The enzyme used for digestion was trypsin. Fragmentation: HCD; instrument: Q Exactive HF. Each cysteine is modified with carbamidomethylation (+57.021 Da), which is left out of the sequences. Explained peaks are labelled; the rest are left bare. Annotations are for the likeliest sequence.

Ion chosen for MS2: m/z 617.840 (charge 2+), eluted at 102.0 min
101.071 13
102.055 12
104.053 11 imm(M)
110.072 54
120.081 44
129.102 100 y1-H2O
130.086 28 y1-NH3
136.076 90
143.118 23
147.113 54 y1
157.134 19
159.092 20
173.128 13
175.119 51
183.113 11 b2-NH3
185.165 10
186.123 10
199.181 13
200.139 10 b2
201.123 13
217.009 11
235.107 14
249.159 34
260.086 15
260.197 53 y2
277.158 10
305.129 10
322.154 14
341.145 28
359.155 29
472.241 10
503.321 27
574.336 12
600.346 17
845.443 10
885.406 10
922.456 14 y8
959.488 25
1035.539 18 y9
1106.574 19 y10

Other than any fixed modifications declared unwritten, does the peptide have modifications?
Negative.

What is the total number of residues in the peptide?
Peptide length = 11 residues.

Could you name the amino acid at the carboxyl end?
Lysine (K)

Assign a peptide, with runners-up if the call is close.
KALDDMISTLK, high, 99%

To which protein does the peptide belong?
T-complex protein 1 subunit gamma (CCT3, P49368), residues 128 to 138.

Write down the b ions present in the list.
b2.